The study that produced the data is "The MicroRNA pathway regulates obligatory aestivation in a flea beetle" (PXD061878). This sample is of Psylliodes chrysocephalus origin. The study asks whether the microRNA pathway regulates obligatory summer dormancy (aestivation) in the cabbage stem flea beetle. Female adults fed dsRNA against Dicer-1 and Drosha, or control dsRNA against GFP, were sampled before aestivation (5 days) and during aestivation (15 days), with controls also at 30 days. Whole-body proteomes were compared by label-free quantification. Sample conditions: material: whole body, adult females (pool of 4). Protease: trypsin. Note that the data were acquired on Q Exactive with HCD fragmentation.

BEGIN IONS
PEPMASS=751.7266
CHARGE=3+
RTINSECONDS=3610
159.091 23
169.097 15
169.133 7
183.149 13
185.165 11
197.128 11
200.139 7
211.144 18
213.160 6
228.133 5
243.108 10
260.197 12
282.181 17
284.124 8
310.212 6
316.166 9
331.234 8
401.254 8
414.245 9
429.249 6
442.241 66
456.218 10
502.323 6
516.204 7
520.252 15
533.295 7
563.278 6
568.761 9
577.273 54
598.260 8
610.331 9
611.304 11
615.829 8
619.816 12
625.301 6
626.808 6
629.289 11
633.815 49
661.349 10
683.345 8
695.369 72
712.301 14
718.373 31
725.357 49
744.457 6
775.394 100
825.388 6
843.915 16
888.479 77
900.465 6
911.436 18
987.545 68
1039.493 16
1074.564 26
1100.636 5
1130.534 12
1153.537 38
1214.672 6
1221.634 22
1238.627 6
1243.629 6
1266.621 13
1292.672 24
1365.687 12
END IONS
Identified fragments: 775.394 = y9 | 888.479 = y10 | 987.545 = y11 | 442.241 = b4 | 577.273 = b10++ | 725.357 = b7 | 633.815 = b11++ | 1153.537 = b10 | 718.373 = y8 | 159.091 = Imm-W | 911.436 = b8 | 211.144 = IP internal | 282.181 = IPA internal | 1039.493 = b9 | 169.097 = PA internal | 520.252 = b9++ | 712.301 = PADWQN internal | 1266.621 = b11 | 183.149 = IP-CO internal | 260.197 = y2 | 1365.687 = b12 | 185.165 = IV-CO internal | 456.218 = b8++ | 661.349 = y7 | 243.108 = QN internal | 610.331 = b6 | 568.761 = b10-NH3++ | 414.245 = a4 | 331.234 = y3 | 284.124 = PAD internal | 683.345 = b12++ | 598.260 = PADWQ internal | 200.139 = NI-CO internal | 533.295 = y5 | 1214.672 = y13 | 625.301 = b11-NH3++ | 1238.627 = a11 | 213.160 = IV internal | 1100.636 = y12 | 228.133 = NI internal
Best hit: RDGIPADWQNIVIGGGASDAIK
Confidence: 0.99
Intensity explained: 74%
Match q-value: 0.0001
Precursor neutral mass: 2252.158 Da